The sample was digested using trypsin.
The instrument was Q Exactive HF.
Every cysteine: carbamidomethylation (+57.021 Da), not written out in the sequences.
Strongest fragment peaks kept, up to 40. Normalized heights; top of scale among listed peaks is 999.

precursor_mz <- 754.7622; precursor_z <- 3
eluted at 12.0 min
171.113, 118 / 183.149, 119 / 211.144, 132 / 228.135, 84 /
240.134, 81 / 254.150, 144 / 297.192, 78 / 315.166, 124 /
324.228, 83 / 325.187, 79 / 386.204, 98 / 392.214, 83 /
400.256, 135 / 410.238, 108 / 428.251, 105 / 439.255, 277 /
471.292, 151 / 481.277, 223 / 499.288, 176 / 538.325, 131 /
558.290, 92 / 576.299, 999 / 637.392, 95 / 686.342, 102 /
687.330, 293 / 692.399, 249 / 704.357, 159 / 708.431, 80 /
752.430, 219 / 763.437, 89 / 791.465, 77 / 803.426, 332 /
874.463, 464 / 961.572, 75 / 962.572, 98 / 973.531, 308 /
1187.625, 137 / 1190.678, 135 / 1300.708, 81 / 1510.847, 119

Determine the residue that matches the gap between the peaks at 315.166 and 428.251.
The distance between the peaks is 113.085, which fits the residue mass of leucine or isoleucine (L/I), 113.084.

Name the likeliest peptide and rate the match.
GSLGLAPGVPIIDVVAVQPSGTSK (0.99)

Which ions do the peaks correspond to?
171.113 [internal LG]; 183.149 [internal PI-CO]; 211.144 [internal PI]; 228.135 [internal VQ]; 240.134 [b(3)-H2O]; 254.150 [internal PGV]; 315.166 [b(4)]; 324.228 [internal PII]; 325.187 [internal VQP]; 392.214 [y(4)]; 400.256 [a(5)]; 410.238 [b(5)-H2O]; 428.251 [b(5)]; 439.255 [internal PIID]; 471.292 [a(6)]; 481.277 [b(6)-H2O]; 499.288 [b(6)]; 538.325 [internal PIIDV]; 558.290 [y(6)-H2O]; 576.299 [y(6)]; 637.392 [internal PIIDVV]; 686.342 [y(7)-H2O]; 687.330 [y(7)-NH3]; 704.357 [y(7)]; 752.430 [b(9)]; 803.426 [y(8)]; 874.463 [y(9)]; 962.572 [b(11)]; 973.531 [y(10)]; 1187.625 [y(12)]; 1190.678 [b(13)]; 1300.708 [y(13)]; 1510.847 [y(15)]

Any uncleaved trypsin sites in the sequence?
No.

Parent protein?
Apolipophorins (Q9U943, Locusta migratoria), residues 1875 to 1898.

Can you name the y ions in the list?
y4, y6, y7, y8, y9, y10, y12, y13 and y15.

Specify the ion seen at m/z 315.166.
The m/z 315.166 peak is b(4), meaning the first 4 residues (GSLG), charge 1+.